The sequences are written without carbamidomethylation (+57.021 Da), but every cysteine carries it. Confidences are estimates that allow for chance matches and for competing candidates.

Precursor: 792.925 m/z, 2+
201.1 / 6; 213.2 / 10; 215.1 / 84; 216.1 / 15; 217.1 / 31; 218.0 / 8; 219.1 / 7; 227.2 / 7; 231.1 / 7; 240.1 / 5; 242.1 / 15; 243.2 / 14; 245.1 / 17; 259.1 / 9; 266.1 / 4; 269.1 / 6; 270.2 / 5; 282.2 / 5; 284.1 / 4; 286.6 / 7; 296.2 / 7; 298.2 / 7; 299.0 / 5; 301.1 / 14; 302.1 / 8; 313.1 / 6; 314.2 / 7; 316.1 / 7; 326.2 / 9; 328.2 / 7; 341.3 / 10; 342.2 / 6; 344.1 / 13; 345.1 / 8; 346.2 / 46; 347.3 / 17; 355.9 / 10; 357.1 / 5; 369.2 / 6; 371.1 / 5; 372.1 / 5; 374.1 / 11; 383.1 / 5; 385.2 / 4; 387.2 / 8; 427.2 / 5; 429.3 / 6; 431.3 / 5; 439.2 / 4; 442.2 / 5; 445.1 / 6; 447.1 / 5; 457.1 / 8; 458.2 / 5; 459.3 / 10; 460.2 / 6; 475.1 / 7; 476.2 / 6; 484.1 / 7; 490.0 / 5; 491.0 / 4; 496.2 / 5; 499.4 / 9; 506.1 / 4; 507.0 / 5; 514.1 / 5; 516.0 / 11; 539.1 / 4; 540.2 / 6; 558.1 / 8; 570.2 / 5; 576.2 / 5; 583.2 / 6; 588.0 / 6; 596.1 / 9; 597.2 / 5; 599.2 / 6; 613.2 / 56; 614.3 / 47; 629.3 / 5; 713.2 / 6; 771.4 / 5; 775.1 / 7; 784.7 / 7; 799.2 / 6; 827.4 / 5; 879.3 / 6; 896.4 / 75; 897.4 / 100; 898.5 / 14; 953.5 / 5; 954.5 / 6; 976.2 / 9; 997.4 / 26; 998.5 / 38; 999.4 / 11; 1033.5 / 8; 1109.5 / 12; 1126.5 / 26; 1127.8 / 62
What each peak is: 215.1 = b_2 | 346.2 = b_3 | 431.3 = a_4 | 459.3 = y_4 or b_4 | 499.4 = y_10++ | 570.2 = b_5-H2O | 613.2 = y_6 | 896.4 = y_9 | 954.5 = b_9-H2O | 997.4 = y_10 | 1126.5 = y_11 or b_11
Peptide: TLMIETPSVPGNLGR, probability 0.99
Formula: C68H117N19O22S
Intensity explained: 28%
Backbone bonds with an ion: 5 of 14
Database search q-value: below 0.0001
Source protein: NAD-dependent malic enzyme 1 (mleA, P54572)
Species: Bacillus subtilis
Residues the ladder does not order: T1-L2, I4-E5, P7-V9, P10-R15

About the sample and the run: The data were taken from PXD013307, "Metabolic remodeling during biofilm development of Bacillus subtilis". Species sampled: Bacillus subtilis subsp. subtilis NCIB 3610 = ATCC 6051 = DSM 10. Sample conditions: strain: NCIB 3610; material: pellicle biofilm cells; time: 28 h. Protease: trypsin. The peptide ions were fragmented by HCD. Fragments were measured at unit resolution, so match them within 0.5 m/z.